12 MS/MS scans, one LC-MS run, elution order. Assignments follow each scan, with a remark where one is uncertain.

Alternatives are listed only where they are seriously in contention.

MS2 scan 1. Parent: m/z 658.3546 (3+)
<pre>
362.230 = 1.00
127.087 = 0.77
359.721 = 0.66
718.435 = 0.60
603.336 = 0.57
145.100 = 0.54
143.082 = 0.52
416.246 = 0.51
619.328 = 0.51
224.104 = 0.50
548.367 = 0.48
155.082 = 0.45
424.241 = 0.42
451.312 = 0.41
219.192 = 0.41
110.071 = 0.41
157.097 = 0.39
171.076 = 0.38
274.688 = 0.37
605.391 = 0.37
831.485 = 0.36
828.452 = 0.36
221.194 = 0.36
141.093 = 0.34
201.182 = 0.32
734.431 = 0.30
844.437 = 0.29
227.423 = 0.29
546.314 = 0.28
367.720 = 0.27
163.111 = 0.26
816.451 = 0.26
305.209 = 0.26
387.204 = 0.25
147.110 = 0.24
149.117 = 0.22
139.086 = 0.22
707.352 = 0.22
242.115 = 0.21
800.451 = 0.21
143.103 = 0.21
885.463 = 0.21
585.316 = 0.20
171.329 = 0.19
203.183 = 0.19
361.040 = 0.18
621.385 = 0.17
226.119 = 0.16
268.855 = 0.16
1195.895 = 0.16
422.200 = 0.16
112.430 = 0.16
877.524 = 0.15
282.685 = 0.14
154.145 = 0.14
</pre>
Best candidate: [+304.2054]-GPSGPQGP[+15.9949]SGP[+15.9949]P[+15.9949]GPK[+304.2054]
Match confidence: 0.70
Other possibilities: anything else, probability 0.30
Explained peaks: 451.312 -> y(1); 548.367 -> y(2); 274.688 -> y(2)++; 605.391 -> y(3); 718.435 -> y(4); 359.721 -> y(4)++; 831.485 -> y(5); 416.246 -> y(5)++; 362.230 -> b(1); 546.314 -> b(3); 603.336 -> b(4); 828.452 -> b(6); 885.463 -> b(7); 585.316 -> b(4)-H2O; 800.451 -> a(6); 305.209 -> cleaved tag

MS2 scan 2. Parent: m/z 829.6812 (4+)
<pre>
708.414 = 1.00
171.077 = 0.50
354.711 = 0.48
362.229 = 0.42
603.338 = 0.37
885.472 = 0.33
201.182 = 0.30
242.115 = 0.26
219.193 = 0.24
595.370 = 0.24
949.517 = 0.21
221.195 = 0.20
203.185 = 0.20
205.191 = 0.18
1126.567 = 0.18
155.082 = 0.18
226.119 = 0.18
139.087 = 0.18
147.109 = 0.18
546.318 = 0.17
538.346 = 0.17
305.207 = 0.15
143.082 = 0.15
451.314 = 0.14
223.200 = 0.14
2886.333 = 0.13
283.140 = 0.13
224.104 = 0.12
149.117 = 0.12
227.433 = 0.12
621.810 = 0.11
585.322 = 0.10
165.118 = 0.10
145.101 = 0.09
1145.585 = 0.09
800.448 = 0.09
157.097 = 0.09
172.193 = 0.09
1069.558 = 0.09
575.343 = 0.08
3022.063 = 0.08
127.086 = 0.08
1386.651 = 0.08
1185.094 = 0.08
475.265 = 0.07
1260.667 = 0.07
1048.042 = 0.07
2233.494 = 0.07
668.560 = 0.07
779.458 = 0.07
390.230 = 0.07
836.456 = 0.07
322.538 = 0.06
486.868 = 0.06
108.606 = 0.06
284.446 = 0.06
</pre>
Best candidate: [+304.2054]-GPSGPQGPSGPP[+15.9949]GPK[+304.2054]GNSGEP[+15.9949]GAP[+15.9949]GSK[+304.2054]
Match confidence: 0.35
Other possibilities: anything else, probability 0.65
Explained peaks: 451.314 -> y(1); 538.346 -> y(2); 595.370 -> y(3); 708.414 -> y(4); 354.711 -> y(4)++; 779.458 -> y(5); 390.230 -> y(5)++; 949.517 -> y(7); 475.265 -> y(7)++; 362.229 -> b(1); 546.318 -> b(3); 603.338 -> b(4); 885.472 -> b(7); 1069.558 -> b(9); 1126.567 -> b(10); 585.322 -> b(4)-H2O; 575.343 -> a(4); 127.086 -> int(GP-CO); 143.082 -> int(P[+15.9949]G-CO); 155.082 -> int(GP); 171.077 -> int(P[+15.9949]G); 224.104 -> int(PSG-H2O); 226.119 -> int(PQ); 242.115 -> int(PSG); 283.140 -> int(GPQ)

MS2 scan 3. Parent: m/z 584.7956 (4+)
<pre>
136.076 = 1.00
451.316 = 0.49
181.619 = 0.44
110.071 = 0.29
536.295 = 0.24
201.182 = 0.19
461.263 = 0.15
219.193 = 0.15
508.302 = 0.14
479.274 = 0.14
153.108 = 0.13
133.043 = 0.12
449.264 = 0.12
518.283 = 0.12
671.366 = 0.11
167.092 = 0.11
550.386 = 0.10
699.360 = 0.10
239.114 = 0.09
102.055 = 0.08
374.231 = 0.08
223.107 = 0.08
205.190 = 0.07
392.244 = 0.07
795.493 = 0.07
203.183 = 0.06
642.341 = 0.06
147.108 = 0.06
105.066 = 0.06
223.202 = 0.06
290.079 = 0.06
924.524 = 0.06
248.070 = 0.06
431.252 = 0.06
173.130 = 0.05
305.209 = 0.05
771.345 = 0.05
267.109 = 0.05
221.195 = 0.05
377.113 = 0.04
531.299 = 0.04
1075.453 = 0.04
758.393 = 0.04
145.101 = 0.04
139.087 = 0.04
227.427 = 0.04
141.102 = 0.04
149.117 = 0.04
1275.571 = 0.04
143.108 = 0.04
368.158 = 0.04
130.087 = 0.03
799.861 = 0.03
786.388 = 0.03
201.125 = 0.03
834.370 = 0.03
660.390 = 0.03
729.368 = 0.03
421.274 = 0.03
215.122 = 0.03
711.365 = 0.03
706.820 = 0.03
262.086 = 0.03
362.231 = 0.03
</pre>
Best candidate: [+304.2054]-SSYSC[+57.0215]E[+57.0215]VTHEGSTVK[+304.2054]
Match confidence: 0.70
Other possibilities: anything else, probability 0.30
Explained peaks: 451.316 -> y(1); 550.386 -> y(2); 795.493 -> y(5); 924.524 -> y(6); 531.299 -> y(7)++; 392.244 -> b(1); 479.274 -> b(2); 642.341 -> b(3); 729.368 -> b(4); 1075.453 -> b(6); 1275.571 -> b(8); 706.820 -> b(9)++; 771.345 -> b(10)++; 799.861 -> b(11)++; 461.263 -> b(2)-H2O; 711.365 -> b(4)-H2O; 834.370 -> b(12)-H2O++; 173.130 -> int(VT-CO); 201.125 -> int(VT); 239.114 -> int(TH); 248.070 -> int(SC[+57.0215]); 267.109 -> int(HE); 368.158 -> int(THE); 102.055 -> imm. E; 110.071 -> imm. H; 133.043 -> imm. C(cam); 136.076 -> imm. Y; 305.209 -> cleaved tag

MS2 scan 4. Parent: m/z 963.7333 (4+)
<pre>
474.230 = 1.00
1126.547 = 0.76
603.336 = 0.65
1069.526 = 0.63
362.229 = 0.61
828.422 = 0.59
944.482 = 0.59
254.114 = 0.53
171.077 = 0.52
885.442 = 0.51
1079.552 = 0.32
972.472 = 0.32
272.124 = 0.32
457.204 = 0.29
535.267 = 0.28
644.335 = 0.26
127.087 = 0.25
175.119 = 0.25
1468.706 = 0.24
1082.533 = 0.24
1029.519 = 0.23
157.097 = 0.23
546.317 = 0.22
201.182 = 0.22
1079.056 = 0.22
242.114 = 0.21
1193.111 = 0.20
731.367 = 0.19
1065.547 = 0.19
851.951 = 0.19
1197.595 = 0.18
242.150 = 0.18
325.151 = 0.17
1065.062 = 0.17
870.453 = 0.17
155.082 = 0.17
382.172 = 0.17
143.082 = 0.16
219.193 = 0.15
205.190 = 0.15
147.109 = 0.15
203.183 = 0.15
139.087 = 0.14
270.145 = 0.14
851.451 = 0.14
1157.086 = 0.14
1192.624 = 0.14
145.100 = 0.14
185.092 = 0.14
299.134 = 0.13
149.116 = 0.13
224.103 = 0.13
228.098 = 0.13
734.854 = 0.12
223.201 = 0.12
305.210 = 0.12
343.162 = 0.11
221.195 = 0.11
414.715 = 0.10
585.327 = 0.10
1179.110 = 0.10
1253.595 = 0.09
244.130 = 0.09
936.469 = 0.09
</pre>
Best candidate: [+304.2054]-GPSGPP[+15.9949]GP[+15.9949]DGNK[+304.2054]GEP[+15.9949]GVVGAP[+15.9949]GTAGPSGPSGLP[+15.9949]GER
Match confidence: 0.65
Other possibilities: anything else, probability 0.35
Explained peaks: 175.119 -> y(1); 474.230 -> y(4); 644.335 -> y(6); 731.367 -> y(7); 828.422 -> y(8); 414.715 -> y(8)++; 885.442 -> y(9); 972.472 -> y(10); 1069.526 -> y(11); 535.267 -> y(11)++; 1126.547 -> y(12); 1197.595 -> y(13); 1468.706 -> y(16); 734.854 -> y(16)++; 362.229 -> b(1); 546.317 -> b(3); 603.336 -> b(4); 870.453 -> b(7); 851.451 -> b(12)++; 944.482 -> b(14)++; 1029.519 -> b(16)++; 1079.056 -> b(17)++; 1157.086 -> b(19)++; 1192.624 -> b(20)++; 457.204 -> y(4)-NH3; 585.327 -> b(4)-H2O; 127.087 -> int(GP-CO); 143.082 -> int(P[+15.9949]G-CO); 155.082 -> int(GP); 157.097 -> int(GV); 171.077 -> int(P[+15.9949]G); 185.092 -> int(PS); 224.103 -> int(PSG-H2O); 242.114 -> int(PSG); 254.114 -> int(P[+15.9949]GT-H2O); 270.145 -> int(P[+15.9949]GV); 272.124 -> int(P[+15.9949]GT); 299.134 -> int(GAP[+15.9949]G); 325.151 -> int(GPP[+15.9949]G); 343.162 -> int(AP[+15.9949]GT); 305.210 -> cleaved tag; 851.951 -> b(12)++ isotope; 1079.552 -> b(17)++ isotope

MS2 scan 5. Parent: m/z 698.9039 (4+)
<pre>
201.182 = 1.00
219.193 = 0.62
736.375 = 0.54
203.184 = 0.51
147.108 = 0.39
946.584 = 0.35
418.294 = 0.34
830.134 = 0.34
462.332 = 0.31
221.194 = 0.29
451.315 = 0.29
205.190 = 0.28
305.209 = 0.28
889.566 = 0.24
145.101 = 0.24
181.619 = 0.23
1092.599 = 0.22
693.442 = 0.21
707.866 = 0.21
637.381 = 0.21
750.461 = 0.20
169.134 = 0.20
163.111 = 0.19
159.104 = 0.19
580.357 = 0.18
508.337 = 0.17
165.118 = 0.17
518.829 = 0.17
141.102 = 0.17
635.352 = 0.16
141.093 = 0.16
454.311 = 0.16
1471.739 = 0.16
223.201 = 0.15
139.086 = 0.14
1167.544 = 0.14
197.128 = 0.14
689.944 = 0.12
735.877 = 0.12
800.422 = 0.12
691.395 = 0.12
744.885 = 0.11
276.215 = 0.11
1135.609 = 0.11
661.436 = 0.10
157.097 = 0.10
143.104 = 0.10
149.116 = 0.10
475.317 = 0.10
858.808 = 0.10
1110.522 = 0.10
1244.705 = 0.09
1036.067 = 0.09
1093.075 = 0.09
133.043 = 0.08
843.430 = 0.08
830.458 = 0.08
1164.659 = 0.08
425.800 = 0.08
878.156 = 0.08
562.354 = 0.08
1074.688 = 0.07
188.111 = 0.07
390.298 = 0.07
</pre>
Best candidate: [+304.2054]-LK[+304.2054]E[+57.0215]C[+57.0215]C[+57.0215]DK[+304.2054]PVLEK[+304.2054]
Match confidence: 0.65
Other possibilities: [+304.2054]-LK[+304.2054]EC[+57.0215]C[+57.0215]D[+57.0215]K[+304.2054]PVLEK[+304.2054], probability 0.05; anything else, probability 0.30
The doubt is over which residue is modified.
Explained peaks, assuming the first: 451.315 -> y(1); 580.357 -> y(2); 693.442 -> y(3); 889.566 -> y(5); 661.436 -> y(6)++; 418.294 -> b(1); 425.800 -> b(2)++; 518.829 -> b(3)++; 1471.739 -> b(6); 736.375 -> b(6)++; 635.352 -> b(7)+++; 562.354 -> y(2)-H2O; 390.298 -> a(1); 133.043 -> imm. C(cam); 305.209 -> cleaved tag

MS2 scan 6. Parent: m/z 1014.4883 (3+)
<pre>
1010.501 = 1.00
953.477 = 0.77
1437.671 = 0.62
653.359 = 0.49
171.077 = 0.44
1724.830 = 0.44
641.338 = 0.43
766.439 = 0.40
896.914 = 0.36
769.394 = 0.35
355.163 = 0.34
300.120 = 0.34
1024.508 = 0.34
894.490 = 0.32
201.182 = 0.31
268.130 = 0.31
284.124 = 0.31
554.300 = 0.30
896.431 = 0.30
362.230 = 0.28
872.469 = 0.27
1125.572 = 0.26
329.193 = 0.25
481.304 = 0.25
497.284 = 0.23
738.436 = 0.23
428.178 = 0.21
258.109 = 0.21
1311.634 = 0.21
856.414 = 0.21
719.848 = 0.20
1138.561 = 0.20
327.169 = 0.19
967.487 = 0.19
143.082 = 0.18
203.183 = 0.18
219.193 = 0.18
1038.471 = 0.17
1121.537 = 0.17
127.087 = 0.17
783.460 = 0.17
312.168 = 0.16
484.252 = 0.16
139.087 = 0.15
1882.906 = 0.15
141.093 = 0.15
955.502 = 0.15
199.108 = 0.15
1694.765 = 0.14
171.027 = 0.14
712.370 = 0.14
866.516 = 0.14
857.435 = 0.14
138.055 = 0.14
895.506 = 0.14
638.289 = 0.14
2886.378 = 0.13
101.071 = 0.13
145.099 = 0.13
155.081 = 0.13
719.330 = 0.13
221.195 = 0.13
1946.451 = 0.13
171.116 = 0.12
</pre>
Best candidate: [+304.2054]-GFSGLQGP[+15.9949]P[+15.9949]GP[+15.9949]P[+15.9949]GSP[+15.9949]GEQGPSGASGPAGPR
Match confidence: 0.70
Other possibilities: anything else, probability 0.30
Explained peaks: 329.193 -> y(3); 497.284 -> y(5); 554.300 -> y(6); 641.338 -> y(7); 712.370 -> y(8); 769.394 -> y(9); 856.414 -> y(10); 953.477 -> y(11); 1010.501 -> y(12); 1138.561 -> y(13); 1437.671 -> y(16); 719.330 -> y(16)++; 1694.765 -> y(19); 362.230 -> b(1); 653.359 -> b(4); 766.439 -> b(5); 894.490 -> b(6); 312.168 -> y(3)-NH3; 1121.537 -> y(13)-NH3; 481.304 -> a(2); 127.087 -> int(GP-CO); 143.082 -> int(GP[+15.9949]-CO); 155.081 -> int(GP); 171.077 -> int(GP[+15.9949]); 258.109 -> int(EQ); 284.124 -> int(GP[+15.9949]P[+15.9949]); 300.120 -> int(P[+15.9949]GE); 428.178 -> int(P[+15.9949]GEQ); 101.071 -> imm. Q

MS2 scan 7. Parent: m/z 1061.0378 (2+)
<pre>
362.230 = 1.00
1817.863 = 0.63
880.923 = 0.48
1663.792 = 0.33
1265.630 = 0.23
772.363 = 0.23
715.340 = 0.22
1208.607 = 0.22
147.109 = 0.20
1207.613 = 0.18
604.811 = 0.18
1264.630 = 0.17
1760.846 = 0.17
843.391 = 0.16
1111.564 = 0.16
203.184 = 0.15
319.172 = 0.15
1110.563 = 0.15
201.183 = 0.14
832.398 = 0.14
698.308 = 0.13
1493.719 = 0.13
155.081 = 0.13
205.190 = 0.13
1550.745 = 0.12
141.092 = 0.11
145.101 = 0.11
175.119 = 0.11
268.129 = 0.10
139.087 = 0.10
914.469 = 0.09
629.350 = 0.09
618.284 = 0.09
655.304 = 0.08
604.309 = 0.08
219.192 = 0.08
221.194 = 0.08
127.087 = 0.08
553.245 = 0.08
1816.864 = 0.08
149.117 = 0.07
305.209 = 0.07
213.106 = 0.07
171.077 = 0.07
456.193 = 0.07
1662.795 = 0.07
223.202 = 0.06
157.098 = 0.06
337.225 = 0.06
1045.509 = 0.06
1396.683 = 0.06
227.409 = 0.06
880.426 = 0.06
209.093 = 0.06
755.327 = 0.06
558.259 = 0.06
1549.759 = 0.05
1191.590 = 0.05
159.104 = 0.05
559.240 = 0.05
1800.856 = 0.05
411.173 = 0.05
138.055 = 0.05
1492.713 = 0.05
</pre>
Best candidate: [+304.2054]-GPP[+15.9949]GPMGPPGLAGPP[+15.9949]GESGR
Match confidence: 0.75
Other possibilities: anything else, probability 0.25
Explained peaks: 175.119 -> y(1); 319.172 -> y(3); 618.284 -> y(6); 715.340 -> y(7); 772.363 -> y(8); 843.391 -> y(9); 1110.563 -> y(12); 1207.613 -> y(13); 604.309 -> y(13)++; 1264.630 -> y(14); 1492.713 -> y(16); 1549.759 -> y(17); 1662.795 -> y(18); 880.426 -> y(19)++; 362.230 -> b(1); 629.350 -> b(4); 914.469 -> b(7); 698.308 -> y(7)-NH3; 755.327 -> y(8)-NH3; 268.129 -> int(PP[+15.9949]G); 456.193 -> int(P[+15.9949]GPMG); 553.245 -> int(PP[+15.9949]GPMG); 1111.564 -> y(12) isotope; 1208.607 -> y(13) isotope; 1265.630 -> y(14) isotope

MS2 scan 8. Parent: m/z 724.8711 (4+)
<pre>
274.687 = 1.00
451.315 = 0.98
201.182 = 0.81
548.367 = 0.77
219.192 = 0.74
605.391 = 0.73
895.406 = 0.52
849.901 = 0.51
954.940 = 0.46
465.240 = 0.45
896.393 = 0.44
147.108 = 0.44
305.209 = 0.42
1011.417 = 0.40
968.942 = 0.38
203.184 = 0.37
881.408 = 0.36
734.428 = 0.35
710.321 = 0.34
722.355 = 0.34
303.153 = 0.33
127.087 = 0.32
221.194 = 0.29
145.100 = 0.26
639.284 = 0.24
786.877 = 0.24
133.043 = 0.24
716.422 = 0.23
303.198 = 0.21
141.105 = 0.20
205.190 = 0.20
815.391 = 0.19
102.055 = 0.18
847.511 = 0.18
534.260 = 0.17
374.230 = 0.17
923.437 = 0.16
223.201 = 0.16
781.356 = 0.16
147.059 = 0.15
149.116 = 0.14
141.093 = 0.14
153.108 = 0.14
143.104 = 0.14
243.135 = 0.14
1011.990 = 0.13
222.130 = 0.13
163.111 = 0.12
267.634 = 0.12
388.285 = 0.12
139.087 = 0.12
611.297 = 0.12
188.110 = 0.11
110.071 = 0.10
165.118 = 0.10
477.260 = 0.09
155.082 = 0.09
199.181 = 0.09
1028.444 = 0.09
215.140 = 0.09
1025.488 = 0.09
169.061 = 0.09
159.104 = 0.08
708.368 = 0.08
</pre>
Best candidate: [+304.2054]-C[+57.0215]C[+71.0371]AADDK[+304.2054]EGC[+57.0215]FLLEGPK[+304.2054]
Match confidence: 0.90
PTMs: an iTRAQ 8-plex tag on the N-terminus, carbamidomethylation on C1, propionamide on C2, an iTRAQ 8-plex tag on K7, carbamidomethylation on C10 and an iTRAQ 8-plex tag on K17; Backbone bonds with an ion: 16 of 16; Residues the ladder does not order: none
Explained peaks: 451.315 -> y(1); 548.367 -> y(2); 274.687 -> y(2)++; 605.391 -> y(3); 303.198 -> y(3)++; 734.428 -> y(4); 847.511 -> y(5); 465.240 -> b(1); 639.284 -> b(2); 710.321 -> b(3); 781.356 -> b(4); 896.393 -> b(5); 1011.417 -> b(6); 722.355 -> b(7)++; 786.877 -> b(8)++; 815.391 -> b(9)++; 895.406 -> b(10)++; 968.942 -> b(11)++; 1025.488 -> b(12)++; 716.422 -> y(4)-H2O; 611.297 -> a(2); 127.087 -> int(GP-CO); 155.082 -> int(GP); 102.055 -> imm. E; 133.043 -> imm. C(cam); 305.209 -> cleaved tag

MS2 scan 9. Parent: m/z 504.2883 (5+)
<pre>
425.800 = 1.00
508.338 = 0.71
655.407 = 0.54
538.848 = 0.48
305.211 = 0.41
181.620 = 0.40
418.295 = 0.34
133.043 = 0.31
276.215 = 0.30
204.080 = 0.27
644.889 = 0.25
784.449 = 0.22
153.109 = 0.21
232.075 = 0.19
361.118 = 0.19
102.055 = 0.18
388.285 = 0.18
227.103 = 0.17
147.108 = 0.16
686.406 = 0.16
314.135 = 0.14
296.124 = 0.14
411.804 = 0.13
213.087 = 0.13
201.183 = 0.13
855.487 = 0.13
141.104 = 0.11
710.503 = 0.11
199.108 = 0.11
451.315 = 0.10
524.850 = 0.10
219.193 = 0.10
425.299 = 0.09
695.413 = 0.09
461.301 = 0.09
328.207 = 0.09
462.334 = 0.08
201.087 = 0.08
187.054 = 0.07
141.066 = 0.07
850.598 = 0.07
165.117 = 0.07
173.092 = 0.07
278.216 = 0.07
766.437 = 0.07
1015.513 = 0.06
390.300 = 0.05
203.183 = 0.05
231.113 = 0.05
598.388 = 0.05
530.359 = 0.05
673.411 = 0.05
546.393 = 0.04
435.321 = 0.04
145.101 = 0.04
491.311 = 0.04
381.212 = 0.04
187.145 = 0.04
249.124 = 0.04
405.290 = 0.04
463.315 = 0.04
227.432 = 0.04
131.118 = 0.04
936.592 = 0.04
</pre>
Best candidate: unassigned

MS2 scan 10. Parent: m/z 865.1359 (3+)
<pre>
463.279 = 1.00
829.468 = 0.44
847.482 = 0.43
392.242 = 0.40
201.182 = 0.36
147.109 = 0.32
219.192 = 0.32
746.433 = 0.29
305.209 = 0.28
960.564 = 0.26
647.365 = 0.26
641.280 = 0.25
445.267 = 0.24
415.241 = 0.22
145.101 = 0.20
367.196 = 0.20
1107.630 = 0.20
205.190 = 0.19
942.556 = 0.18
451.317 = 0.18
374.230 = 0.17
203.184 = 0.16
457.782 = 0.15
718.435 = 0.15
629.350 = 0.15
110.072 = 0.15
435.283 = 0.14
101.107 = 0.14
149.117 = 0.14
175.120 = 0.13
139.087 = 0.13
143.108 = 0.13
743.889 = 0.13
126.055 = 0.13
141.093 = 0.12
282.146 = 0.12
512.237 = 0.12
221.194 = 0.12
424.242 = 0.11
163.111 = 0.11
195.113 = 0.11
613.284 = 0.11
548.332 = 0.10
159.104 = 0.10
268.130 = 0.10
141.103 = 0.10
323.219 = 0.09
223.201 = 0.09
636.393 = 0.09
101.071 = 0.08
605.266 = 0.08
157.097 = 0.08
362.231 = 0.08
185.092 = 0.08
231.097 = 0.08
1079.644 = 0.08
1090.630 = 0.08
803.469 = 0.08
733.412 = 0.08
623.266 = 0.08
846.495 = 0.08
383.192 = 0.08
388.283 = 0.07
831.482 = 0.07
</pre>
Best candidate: [+304.2054]-SAPSVTLFPPSTEELN[-17.0265]ANK[+304.2054]
Match confidence: 0.65
Other possibilities: [+304.2054]-SAPSVTLFPPSTEELNAN[-17.0265]K[+304.2054], probability 0.10; anything else, probability 0.25
The doubt is over which residue is modified.
Explained peaks, assuming the first: 451.317 -> y(1); 636.393 -> y(3); 733.412 -> y(4); 846.495 -> y(5); 743.889 -> y(11)++; 392.242 -> b(1); 463.279 -> b(2); 647.365 -> b(4); 746.433 -> b(5); 847.482 -> b(6); 960.564 -> b(7); 1107.630 -> b(8); 548.332 -> y(2)-NH3; 415.241 -> y(5)-NH3++; 445.267 -> b(2)-H2O; 629.350 -> b(4)-H2O; 829.468 -> b(6)-H2O; 942.556 -> b(7)-H2O; 435.283 -> a(2); 718.435 -> a(5); 157.097 -> int(PS-CO); 185.092 -> int(PS); 195.113 -> int(PP); 231.097 -> int(TE); 282.146 -> int(PPS); 383.192 -> int(PPST); 641.280 -> int(PPSTEE); 305.209 -> cleaved tag

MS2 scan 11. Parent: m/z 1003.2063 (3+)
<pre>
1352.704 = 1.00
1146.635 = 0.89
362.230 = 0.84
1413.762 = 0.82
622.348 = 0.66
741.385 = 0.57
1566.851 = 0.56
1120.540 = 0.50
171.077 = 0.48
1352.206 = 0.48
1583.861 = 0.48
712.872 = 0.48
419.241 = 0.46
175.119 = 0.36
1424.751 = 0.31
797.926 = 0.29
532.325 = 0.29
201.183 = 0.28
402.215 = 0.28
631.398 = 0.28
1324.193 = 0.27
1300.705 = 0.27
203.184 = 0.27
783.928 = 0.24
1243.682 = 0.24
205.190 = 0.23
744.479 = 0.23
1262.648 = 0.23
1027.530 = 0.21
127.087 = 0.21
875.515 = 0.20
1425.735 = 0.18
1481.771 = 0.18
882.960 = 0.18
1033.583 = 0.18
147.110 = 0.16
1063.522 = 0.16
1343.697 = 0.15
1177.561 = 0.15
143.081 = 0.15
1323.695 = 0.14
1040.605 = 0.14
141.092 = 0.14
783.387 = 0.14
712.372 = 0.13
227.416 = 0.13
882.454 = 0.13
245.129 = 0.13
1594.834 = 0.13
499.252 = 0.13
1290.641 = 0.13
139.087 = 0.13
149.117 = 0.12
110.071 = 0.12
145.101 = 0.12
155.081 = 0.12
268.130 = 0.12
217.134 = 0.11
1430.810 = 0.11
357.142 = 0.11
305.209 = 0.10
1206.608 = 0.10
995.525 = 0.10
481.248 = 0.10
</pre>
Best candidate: [+304.2054]-GPP[+15.9949]GRP[+15.9949]GLP[+15.9949]GADGLP[+15.9949]GPP[+15.9949]GTMLVLPFR
Match confidence: 0.55
Other possibilities: anything else, probability 0.45
Explained peaks: 175.119 -> y(1); 419.241 -> y(3); 532.325 -> y(4); 631.398 -> y(5); 744.479 -> y(6); 875.515 -> y(7); 1033.583 -> y(9); 1146.635 -> y(10); 1243.682 -> y(11); 622.348 -> y(11)++; 1300.705 -> y(12); 1413.762 -> y(13); 1583.861 -> y(15); 1323.695 -> y(26)++; 362.230 -> b(1); 1424.751 -> b(12); 712.872 -> b(12)++; 1481.771 -> b(13); 741.385 -> b(13)++; 1594.834 -> b(14); 797.926 -> b(14)++; 882.960 -> b(16)++; 1343.697 -> b(25)++; 402.215 -> y(3)-NH3; 1566.851 -> y(15)-NH3; 783.928 -> y(15)-NH3++; 127.087 -> int(GP-CO); 143.081 -> int(P[+15.9949]G-CO); 155.081 -> int(GP); 171.077 -> int(P[+15.9949]G); 217.134 -> int(PF-CO); 245.129 -> int(PF); 268.130 -> int(PP[+15.9949]G); 357.142 -> int(P[+15.9949]GAD); 1324.193 -> y(26)++ isotope

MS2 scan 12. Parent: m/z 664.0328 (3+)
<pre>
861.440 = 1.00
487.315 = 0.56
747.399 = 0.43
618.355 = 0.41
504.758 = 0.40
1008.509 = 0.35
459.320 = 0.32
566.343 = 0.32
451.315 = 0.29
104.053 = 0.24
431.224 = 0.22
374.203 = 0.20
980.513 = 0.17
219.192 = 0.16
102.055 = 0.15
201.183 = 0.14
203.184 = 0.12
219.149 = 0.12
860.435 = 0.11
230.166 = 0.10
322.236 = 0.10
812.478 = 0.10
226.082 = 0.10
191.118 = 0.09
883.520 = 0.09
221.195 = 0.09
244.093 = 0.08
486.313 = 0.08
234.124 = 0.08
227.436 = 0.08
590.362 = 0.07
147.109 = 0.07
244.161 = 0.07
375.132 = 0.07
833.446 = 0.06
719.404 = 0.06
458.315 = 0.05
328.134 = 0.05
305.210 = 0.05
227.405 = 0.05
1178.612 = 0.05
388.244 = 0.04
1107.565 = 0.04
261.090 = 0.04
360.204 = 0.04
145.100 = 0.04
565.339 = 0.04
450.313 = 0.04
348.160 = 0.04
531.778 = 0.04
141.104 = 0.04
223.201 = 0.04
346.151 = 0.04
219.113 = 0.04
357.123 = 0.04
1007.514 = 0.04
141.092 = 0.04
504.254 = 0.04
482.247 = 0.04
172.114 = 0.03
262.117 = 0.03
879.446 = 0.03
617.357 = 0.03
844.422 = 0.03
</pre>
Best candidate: [+304.2054]-T[-18.0106]VMENFVAFVDK[+304.2054]
Match confidence: 0.90
PTMs: an iTRAQ 8-plex tag on the N-terminus, dehydration on T1 and an iTRAQ 8-plex tag on K12; Backbone bonds with an ion: 10 of 11; Residues the ladder does not order: F9-V10
Explained peaks: 451.315 -> y(1); 566.343 -> y(2); 812.478 -> y(4); 883.520 -> y(5); 388.244 -> b(1); 487.315 -> b(2); 618.355 -> b(3); 747.399 -> b(4); 861.440 -> b(5); 1008.509 -> b(6); 1107.565 -> b(7); 1178.612 -> b(8); 844.422 -> b(5)-NH3; 459.320 -> a(2); 590.362 -> a(3); 719.404 -> a(4); 833.446 -> a(5); 980.513 -> a(6); 191.118 -> int(AF-CO); 219.113 -> int(AF); 226.082 -> int(EN-H2O); 234.124 -> int(NF-CO); 244.093 -> int(EN); 261.090 -> int(ME); 262.117 -> int(NF); 357.123 -> int(MEN-H2O); 375.132 -> int(MEN); 102.055 -> imm. E; 104.053 -> imm. M; 305.210 -> cleaved tag

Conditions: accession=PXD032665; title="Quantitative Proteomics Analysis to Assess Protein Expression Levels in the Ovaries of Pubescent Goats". Sample: Capra hircus. Conditions of this sample: strain: Anhui white goat; material: ovary; itraq mix: prepubertal and pubertal ovaries. Enzyme used for proteolysis: trypsin. Run on Q Exactive HF.